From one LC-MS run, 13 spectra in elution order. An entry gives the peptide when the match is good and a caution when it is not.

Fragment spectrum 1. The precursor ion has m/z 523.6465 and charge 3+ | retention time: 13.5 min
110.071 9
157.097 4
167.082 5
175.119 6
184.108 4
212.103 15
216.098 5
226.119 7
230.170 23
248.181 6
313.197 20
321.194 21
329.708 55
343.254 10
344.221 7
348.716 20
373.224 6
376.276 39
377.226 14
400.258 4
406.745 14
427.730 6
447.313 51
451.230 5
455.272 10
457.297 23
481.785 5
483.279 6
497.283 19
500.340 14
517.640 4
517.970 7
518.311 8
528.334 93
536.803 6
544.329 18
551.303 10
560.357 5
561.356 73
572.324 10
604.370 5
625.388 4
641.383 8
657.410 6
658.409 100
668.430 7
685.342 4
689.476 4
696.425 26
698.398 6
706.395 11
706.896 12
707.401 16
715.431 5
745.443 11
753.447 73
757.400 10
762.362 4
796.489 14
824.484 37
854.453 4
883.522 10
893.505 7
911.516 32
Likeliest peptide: [TMT6plex]-INAPAGASPNAK[TMT6plex]
Est. probability: 0.90
Next best: -
Chemical formula: C63[13C]8H119N17[15N]2O20 | Precursor error: +5.7 ppm | Share of listed intensity explained: 74% | Cleavages seen: 11 of 11 | Source protein: Nucleoporin POM33 (POM33, G0S6T0) | Residues: 148-159
Annotated peaks:
  184.108 int. PN-CO
  212.103 int. PN
  216.098 int. GAS
  226.119 int. PAG
  230.170 whole tag
  321.194 y_4-NH3++
  329.708 y_4++
  343.254 b_1
  373.224 y_5++
  376.276 y_1
  447.313 y_2
  457.297 b_2
  500.340 a_3
  517.640 precursor-H2O+++
  517.970 precursor-NH3+++
  528.334 b_3
  544.329 y_3-NH3
  561.356 y_3
  625.388 b_4
  641.383 y_4-NH3
  658.409 y_4
  668.430 a_5
  696.425 b_5
  745.443 y_5
  753.447 b_6
  796.489 a_7
  824.484 b_7
  883.522 a_8
  893.505 b_8-H2O
  911.516 b_8

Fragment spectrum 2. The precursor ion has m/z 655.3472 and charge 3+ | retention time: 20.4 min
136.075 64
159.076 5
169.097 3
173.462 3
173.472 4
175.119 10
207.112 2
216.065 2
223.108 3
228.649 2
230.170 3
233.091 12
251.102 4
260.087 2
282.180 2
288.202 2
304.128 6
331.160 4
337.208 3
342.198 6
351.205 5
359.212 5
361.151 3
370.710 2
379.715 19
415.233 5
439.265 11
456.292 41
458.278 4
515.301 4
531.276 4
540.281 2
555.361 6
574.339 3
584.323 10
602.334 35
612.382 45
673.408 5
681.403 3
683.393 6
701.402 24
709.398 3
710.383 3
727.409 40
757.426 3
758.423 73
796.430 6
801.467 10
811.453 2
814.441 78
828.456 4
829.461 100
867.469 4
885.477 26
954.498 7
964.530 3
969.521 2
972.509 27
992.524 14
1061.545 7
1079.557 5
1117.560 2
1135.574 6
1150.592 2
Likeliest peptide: [TMT6plex]-EVGSVGAYSASN[Deamidated]GVPAIR
Est. probability: 0.99
Next best: -
Chemical formula: C82[13C]4H139N22[15N]O29 | Precursor error: -0.8 ppm | Share of listed intensity explained: 89% | Cleavages seen: 16 of 17 | Source protein: Glutamate pyruvate transaminase (CTHT_0044020, G0S8Z8) | Residues: 112-129
Annotated peaks:
  136.075 immonium Y
  159.076 int. SA
  169.097 int. PA
  175.119 y_1
  223.108 int. YS-CO
  228.649 y_4++
  230.170 whole tag
  233.091 int. YS-H2O
  251.102 int. YS
  260.087 int. SN[Deamidated]G
  282.180 int. PAI
  288.202 y_2
  359.212 b_1
  439.265 y_4-NH3
  456.292 y_4
  458.278 b_2
  515.301 b_3
  555.361 y_5
  574.339 a_4
  584.323 b_4-H2O
  602.334 b_4
  612.382 y_6
  673.408 a_5
  683.393 b_5-H2O
  701.402 b_5
  710.383 y_7-NH3
  727.409 y_7
  758.423 b_6
  796.430 y_8-H2O
  801.467 a_7
  811.453 b_7-H2O
  814.441 y_8
  829.461 b_7
  867.469 y_9-H2O
  885.477 y_9
  954.498 y_10-H2O
  964.530 a_8
  972.509 y_10
  992.524 b_8
  1061.545 b_9-H2O
  1079.557 b_9
  1117.560 y_11-H2O
  1135.574 y_11
  1150.592 b_10

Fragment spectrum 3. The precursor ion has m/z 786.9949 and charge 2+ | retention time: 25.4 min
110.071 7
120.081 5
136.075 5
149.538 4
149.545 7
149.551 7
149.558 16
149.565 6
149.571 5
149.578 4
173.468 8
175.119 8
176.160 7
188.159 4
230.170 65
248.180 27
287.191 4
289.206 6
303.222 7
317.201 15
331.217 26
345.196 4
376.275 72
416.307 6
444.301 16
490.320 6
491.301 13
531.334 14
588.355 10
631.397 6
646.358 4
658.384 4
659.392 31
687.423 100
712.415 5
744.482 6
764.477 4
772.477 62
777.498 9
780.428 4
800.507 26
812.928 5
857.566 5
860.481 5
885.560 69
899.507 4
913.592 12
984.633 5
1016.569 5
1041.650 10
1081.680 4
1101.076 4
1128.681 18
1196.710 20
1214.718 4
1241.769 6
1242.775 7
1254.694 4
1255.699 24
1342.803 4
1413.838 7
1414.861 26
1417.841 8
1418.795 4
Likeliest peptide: [TMT6plex]-TISGALLPVDK[TMT6plex] with an M+1 precursor
Est. probability: 0.99
Next best: -
Chemical formula: C66[13C]8H128N14[15N]2O20 | Share of listed intensity explained: 68% | Cleavages seen: 9 of 10 | Source protein: Uncharacterized protein (CTHT_0071030, G0SFJ2) | Residues: 264-274
Annotated peaks:
  230.170 whole tag
  303.222 a_1
  331.217 b_1
  376.275 y_1
  416.307 a_2
  444.301 b_2
  491.301 y_2
  531.334 b_3
  588.355 b_4
  631.397 a_5
  659.392 b_5
  687.423 y_4
  744.482 a_6
  772.477 b_6
  800.507 y_5
  857.566 a_7
  885.560 b_7
  913.592 y_6
  984.633 y_7
  1041.650 y_8
  1081.680 b_9
  1128.681 y_9
  1196.710 b_10
  1241.769 y_10
  1242.775 y_10 isotope

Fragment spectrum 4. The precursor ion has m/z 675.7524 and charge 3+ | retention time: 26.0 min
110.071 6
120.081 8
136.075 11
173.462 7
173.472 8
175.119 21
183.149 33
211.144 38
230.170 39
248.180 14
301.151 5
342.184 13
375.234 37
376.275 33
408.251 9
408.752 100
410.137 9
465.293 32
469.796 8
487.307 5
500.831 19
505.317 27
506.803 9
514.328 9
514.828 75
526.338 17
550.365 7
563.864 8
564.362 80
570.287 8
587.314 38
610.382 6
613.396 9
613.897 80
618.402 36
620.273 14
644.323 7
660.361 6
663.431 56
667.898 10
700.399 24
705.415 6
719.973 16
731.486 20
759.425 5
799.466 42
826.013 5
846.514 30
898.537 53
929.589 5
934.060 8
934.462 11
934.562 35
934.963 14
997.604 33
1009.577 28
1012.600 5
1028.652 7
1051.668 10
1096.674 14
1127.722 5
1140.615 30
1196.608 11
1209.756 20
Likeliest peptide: [TMT6plex]-K[TMT6plex]GD[Carbamidomethyl]IVVVVLPDSIR
Est. probability: 0.75
Next best: -
Annotated peaks:
  175.119 y_1
  183.149 int. LP-CO
  211.144 int. LP
  230.170 whole tag
  375.234 y_3
  408.752 b_3++
  465.293 b_4++
  514.828 b_5++
  564.362 b_6++
  570.287 y_5-NH3
  587.314 y_5
  613.897 b_7++
  663.431 b_8++
  700.399 y_6
  719.973 b_9++
  799.466 y_7
  826.013 b_11++
  898.537 y_8
  929.589 b_4
  997.604 y_9
  1028.652 b_5
  1096.674 y_10
  1127.722 b_6
  1209.756 y_11

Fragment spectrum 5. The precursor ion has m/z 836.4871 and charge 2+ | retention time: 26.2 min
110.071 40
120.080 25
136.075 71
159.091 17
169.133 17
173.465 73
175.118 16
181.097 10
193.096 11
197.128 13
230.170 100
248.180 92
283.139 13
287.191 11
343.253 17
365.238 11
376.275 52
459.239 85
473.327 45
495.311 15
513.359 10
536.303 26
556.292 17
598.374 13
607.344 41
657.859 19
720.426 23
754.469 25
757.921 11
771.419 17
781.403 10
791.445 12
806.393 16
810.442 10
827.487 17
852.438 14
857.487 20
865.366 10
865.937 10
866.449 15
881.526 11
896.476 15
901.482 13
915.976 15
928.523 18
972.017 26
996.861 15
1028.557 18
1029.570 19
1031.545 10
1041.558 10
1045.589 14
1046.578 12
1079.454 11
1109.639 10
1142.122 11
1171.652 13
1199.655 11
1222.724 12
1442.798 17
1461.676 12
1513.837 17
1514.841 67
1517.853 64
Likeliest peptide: not identified

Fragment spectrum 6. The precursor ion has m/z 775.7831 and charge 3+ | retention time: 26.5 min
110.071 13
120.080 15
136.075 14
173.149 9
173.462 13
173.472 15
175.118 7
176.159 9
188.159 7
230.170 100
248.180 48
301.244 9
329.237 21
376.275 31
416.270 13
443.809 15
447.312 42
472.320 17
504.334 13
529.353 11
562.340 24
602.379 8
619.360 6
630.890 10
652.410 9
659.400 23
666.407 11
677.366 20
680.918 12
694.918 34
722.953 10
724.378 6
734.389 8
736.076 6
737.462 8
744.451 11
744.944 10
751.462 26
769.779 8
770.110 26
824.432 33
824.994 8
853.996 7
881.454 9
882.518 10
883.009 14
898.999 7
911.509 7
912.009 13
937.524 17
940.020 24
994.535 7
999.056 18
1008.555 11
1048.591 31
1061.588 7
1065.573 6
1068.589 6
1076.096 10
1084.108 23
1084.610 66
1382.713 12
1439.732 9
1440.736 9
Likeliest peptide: unidentified

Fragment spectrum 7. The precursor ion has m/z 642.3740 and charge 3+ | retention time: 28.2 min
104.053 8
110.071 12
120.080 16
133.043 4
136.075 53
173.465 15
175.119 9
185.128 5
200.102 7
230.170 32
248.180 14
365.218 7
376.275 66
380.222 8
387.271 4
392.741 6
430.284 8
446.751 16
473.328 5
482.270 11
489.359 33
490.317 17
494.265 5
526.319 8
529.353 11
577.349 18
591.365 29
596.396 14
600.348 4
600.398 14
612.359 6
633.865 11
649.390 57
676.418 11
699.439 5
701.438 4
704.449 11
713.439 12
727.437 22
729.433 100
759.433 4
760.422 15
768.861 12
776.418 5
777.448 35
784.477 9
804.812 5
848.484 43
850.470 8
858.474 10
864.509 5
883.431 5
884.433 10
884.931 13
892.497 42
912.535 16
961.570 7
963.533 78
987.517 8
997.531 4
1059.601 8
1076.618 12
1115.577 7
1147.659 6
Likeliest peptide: [TMT6plex]-TVVAEYAIAQC[Carbamidomethyl]LK[TMT6plex] with an M+1 precursor
Est. probability: 0.99
Next best: -
Chemical formula: C81[13C]8H148N18[15N]2O24S | Share of listed intensity explained: 58% | Cleavages seen: 10 of 12 | Source protein: ATP dependent RNA helicase (Dob1)-like protein (CTHT_0001850, G0RZ64) | Residues: 191-203
Annotated peaks:
  133.043 immonium C(cam)
  136.075 immonium Y
  185.128 int. AI
  200.102 int. AQ
  230.170 whole tag
  376.275 y_1
  430.284 b_2
  489.359 y_2
  529.353 b_3
  649.390 y_3
  701.438 a_5
  729.433 b_5
  759.433 y_4-H2O
  760.422 y_4-NH3
  777.448 y_4
  848.484 y_5
  892.497 b_6
  961.570 y_6
  963.533 b_7
  1076.618 b_8
  1147.659 b_9

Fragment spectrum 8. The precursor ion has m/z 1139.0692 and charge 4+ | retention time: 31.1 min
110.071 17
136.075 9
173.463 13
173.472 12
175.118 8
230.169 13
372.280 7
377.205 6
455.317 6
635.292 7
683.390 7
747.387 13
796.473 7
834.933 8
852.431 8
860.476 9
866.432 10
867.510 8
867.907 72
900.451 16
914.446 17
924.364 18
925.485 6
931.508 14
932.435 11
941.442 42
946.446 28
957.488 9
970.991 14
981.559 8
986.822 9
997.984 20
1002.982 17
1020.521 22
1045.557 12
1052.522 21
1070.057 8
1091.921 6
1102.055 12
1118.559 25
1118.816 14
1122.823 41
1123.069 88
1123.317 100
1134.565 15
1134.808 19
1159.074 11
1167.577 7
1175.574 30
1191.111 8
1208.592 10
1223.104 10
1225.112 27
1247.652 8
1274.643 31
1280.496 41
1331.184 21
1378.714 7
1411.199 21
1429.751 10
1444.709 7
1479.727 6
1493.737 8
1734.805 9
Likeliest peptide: [TMT6plex]-M[Oxidation]IQELANYGIDTHC[Carbamidomethyl]IVVNQLLFPK[TMT6plex]PGSDC[Carbamidomethyl]EQC[Carbamidomethyl]TAR with an M+1 precursor
Est. probability: 0.99
Next best: -
Chemical formula: C190[13C]8H317N51[15N]2O61S4 | Share of listed intensity explained: 82% | Cleavages seen: 22 of 34 | Source protein: Arsenite translocating ATPase-like protein (CTHT_0061710, G0SFE0) | Residues: 253-287
Annotated peaks:
  110.071 immonium H
  136.075 immonium Y
  175.118 y_1
  230.169 whole tag
  377.205 b_1
  455.317 int. PK[TMT6plex]
  635.292 y_5
  683.390 b_4-CH4SO
  747.387 b_4
  796.473 b_5-CH4SO
  860.476 b_5
  866.432 b_13++
  867.510 b_6-CH4SO
  867.907 y_13++
  924.364 y_7
  931.508 b_6
  932.435 y_14-H2O++
  941.442 y_14++
  946.446 b_14++
  981.559 b_7-CH4SO
  986.822 y_23+++
  997.984 y_15++
  1002.982 b_15++
  1045.557 b_7
  1052.522 b_16++
  1102.055 b_17++
  1118.559 y_17++
  1122.823 precursor-CH4SO++++
  1123.069 precursor-CH4SO++++ isotope
  1123.317 precursor-CH4SO++++ 2nd isotope
  1134.565 precursor-NH3++++
  1134.808 precursor-NH3++++ isotope
  1159.074 b_18++
  1175.574 y_18++
  1223.104 b_19++
  1225.112 y_19++
  1274.643 y_20++
  1280.496 y_11
  1331.184 y_21++
  1378.714 b_10
  1411.199 y_22++
  1429.751 b_11-CH4SO
  1479.727 y_23++
  1493.737 b_11
  1734.805 y_13

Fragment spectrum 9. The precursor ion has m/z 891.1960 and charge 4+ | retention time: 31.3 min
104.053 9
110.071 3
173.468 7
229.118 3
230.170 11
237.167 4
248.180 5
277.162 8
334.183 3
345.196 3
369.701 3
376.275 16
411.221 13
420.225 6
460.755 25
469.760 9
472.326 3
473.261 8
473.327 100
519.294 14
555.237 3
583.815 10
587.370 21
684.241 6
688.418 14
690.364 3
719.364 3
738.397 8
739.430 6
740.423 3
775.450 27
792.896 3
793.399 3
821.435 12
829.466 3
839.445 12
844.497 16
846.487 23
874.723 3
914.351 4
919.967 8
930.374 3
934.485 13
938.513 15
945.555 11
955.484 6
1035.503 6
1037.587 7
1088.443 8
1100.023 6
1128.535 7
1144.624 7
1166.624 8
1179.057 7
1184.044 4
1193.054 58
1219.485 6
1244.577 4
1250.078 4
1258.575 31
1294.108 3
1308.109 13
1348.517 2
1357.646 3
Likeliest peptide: [TMT6plex]-DAGPPATVVEMGTFVHAC[Carbamidomethyl]EGEMVVASTNPK[TMT6plex] with an M+2 precursor
Est. probability: 0.99
Next best: -
Chemical formula: C148[13C]8H249N37[15N]2O49S3 | Share of listed intensity explained: 67% | Cleavages seen: 20 of 29 | Source protein: H/ACA ribonucleoprotein complex subunit (CTHT_0048300, G0SAZ1) | Residues: 28-57
Annotated peaks:
  104.053 immonium M
  110.071 immonium H
  229.118 int. VE
  230.170 whole tag
  237.167 y_2++
  345.196 b_1
  376.275 y_1
  473.327 y_2
  587.370 y_3
  688.418 y_4
  738.397 b_6
  775.450 y_5
  821.435 b_7-H2O
  829.466 y_6-NH3
  839.445 b_7
  846.487 y_6
  919.967 b_16++
  938.513 b_8
  945.555 y_7
  955.484 b_17++
  1035.503 b_18++
  1037.587 b_9
  1100.023 b_19++
  1128.535 b_20++
  1166.624 b_10
  1184.044 b_21-H2O++
  1193.054 b_21++
  1258.575 b_22++
  1308.109 b_23++
  1357.646 b_24++

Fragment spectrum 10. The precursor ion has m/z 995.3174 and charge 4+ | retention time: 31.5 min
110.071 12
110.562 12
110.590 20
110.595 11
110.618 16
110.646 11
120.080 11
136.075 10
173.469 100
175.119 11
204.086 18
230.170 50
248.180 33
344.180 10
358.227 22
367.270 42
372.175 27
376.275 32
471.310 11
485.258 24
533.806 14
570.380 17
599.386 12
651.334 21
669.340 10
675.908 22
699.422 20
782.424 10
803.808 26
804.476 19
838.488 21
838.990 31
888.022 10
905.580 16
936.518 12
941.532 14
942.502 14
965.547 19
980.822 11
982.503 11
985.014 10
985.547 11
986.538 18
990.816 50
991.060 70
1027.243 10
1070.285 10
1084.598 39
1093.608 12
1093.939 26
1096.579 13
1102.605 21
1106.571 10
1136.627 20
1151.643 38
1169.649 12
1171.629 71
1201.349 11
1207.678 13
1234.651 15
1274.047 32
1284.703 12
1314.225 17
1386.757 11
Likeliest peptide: [TMT6plex]-QLVEAGASVALANDK[TMT6plex]NYVPLDLANFGDK[TMT6plex]K[TMT6plex] with an M+1 precursor
Est. probability: 0.98
Next best: -
Chemical formula: C168[13C]16H298N40[15N]4O52 | Share of listed intensity explained: 45% | Cleavages seen: 14 of 28 | Source protein: Ankyrin-repeat containing protein (CTHT_0027760, G0S782) | Residues: 112-140
Annotated peaks:
  120.080 immonium F
  136.075 immonium Y
  230.170 whole tag
  358.227 b_1
  367.270 y_2++
  376.275 y_1
  471.310 b_2
  570.380 b_3
  675.908 y_8++
  699.422 b_4
  803.808 y_15+++
  838.488 y_11++
  838.990 y_11++ isotope
  888.022 y_12++
  905.580 y_4
  941.532 y_19+++
  985.547 b_8
  990.816 precursor-NH3++++
  991.060 precursor-NH3++++ isotope
  1027.243 y_22+++
  1093.608 y_25+++
  1093.939 y_25+++ isotope
  1136.627 y_26+++
  1151.643 b_18++
  1169.649 y_27+++
  1314.225 b_21++

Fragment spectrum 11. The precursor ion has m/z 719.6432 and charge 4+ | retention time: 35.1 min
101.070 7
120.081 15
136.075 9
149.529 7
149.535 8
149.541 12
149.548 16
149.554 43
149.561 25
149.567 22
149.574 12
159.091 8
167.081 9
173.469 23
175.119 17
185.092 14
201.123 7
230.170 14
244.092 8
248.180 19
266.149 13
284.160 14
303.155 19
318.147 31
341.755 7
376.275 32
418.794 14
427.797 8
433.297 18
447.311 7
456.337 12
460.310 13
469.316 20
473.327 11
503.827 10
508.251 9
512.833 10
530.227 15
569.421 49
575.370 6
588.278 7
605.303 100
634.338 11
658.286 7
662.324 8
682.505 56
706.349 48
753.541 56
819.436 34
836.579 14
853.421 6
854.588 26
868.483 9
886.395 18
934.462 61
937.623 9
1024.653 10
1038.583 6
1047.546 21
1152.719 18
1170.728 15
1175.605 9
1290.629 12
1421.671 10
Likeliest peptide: [TMT6plex]-LLILATTSQPSVMDQLDITPAFDR with an M+1 precursor
Est. probability: 0.99
Next best: -
Chemical formula: C125[13C]4H213N30[15N]O40S | Share of listed intensity explained: 64% | Cleavages seen: 16 of 23 | Source protein: Vesicular-fusion protein SEC18 (CTHT_0006660, G0RYH0) | Residues: 766-789
Annotated peaks:
  101.070 immonium Q
  120.081 immonium F
  167.081 int. PS-H2O
  175.119 y_1
  185.092 int. PS
  230.170 whole tag
  244.092 int. DQ
  266.149 int. PSV-H2O
  284.160 int. PSV
  303.155 y_5++
  318.147 int. SVM
  456.337 b_2
  508.251 y_4
  530.227 int. PSVMD
  569.421 b_3
  588.278 y_5-NH3
  605.303 y_5
  658.286 int. PSVMDQ
  682.505 b_4
  706.349 y_6
  753.541 b_5
  819.436 y_7
  836.579 b_6-H2O
  854.588 b_6
  934.462 y_8
  937.623 b_7-H2O
  1024.653 b_8-H2O
  1047.546 y_9
  1152.719 b_9-H2O
  1170.728 b_9
  1175.605 y_10
  1290.629 y_11
  1421.671 y_12

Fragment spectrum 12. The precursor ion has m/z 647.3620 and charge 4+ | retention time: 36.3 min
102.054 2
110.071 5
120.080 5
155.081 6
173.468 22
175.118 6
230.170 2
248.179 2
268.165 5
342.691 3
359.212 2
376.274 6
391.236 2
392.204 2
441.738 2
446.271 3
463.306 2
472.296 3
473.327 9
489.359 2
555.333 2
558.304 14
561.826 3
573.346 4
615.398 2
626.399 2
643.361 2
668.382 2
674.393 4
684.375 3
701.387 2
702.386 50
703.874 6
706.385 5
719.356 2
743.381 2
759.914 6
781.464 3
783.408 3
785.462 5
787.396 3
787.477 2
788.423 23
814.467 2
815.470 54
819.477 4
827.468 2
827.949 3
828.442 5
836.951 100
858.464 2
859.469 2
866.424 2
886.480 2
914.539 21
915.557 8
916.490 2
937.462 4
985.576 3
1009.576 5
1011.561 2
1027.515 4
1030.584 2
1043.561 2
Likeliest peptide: [TMT6plex]-ELTELVPGILNQLGPDSLASLR, carrying a sodium ion in place of a proton (+21.982 Da) at an undetermined site
Est. probability: 0.90
Next best: -
Source protein: Nascent polypeptide-associated complex subunit beta (CTHT_0014390, G0S1Q0) | Residues: 133-154
Annotated peaks:
  102.054 immonium E
  155.081 int. PG
  175.118 y_1
  230.170 whole tag
  268.165 int. PGI
  359.212 b_1
  392.204 y_7++
  446.271 y_4
  472.296 b_2
  555.333 b_3-H2O
  573.346 b_3
  674.393 a_4
  684.375 b_4-H2O
  702.386 b_4
  759.914 y_14++
  787.477 a_5
  788.423 y_15++
  815.470 b_5
  827.949 y_16-H2O++
  828.442 y_16-NH3++
  836.951 y_16++
  886.480 y_17++
  914.539 b_6
  937.462 y_9

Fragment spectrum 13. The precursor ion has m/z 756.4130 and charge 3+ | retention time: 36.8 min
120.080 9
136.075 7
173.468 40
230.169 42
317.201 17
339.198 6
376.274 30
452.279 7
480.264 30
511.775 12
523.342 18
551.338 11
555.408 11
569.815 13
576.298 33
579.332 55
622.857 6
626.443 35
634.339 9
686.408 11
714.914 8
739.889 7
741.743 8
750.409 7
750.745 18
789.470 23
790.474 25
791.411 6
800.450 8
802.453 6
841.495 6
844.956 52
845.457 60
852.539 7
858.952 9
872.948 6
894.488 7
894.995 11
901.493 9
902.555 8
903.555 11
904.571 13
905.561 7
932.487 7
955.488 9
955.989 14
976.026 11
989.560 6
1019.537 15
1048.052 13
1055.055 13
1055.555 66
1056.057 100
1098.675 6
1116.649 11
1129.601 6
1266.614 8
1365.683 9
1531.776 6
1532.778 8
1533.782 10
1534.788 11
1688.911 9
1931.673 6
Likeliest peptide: [TMT6plex]-SYVPIIVDEVTNYFK[TMT6plex] with a sodium ion in place of a proton (+21.982 Da) (unlocalised)
Est. probability: 0.90
Next best: -
Source protein: Uncharacterized protein (CTHT_0058120, G0SCR1) | Residues: 227-241
Annotated peaks:
  120.080 immonium F
  136.075 immonium Y
  230.169 whole tag
  317.201 b_1
  376.274 y_1
  480.264 b_2
  523.342 y_2
  551.338 a_3
  576.298 y_7++
  579.332 b_3
  686.408 y_3
  739.889 y_10++
  750.409 precursor-H2O+++
  750.745 precursor-NH3+++
  789.470 b_5
  800.450 y_4
  844.956 y_12++
  845.457 y_12++ isotope
  894.488 y_13++
  894.995 y_13++ isotope
  901.493 y_5
  902.555 b_6
  976.026 y_14++
  1116.649 b_8
  1266.614 y_8
  1365.683 y_9
  1688.911 y_12

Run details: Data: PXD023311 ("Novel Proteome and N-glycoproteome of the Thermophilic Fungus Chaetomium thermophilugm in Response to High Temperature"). The sample originates from Thermochaetoides thermophila. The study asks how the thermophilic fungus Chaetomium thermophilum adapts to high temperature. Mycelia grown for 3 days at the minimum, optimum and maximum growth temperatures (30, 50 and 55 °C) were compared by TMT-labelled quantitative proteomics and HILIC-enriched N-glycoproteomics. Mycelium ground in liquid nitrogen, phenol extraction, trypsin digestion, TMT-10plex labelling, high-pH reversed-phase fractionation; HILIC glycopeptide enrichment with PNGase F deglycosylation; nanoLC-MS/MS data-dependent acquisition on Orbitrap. The peptides come from proteins digested with trypsin. Instrument: Q Exactive Plus (fragmentation by HCD).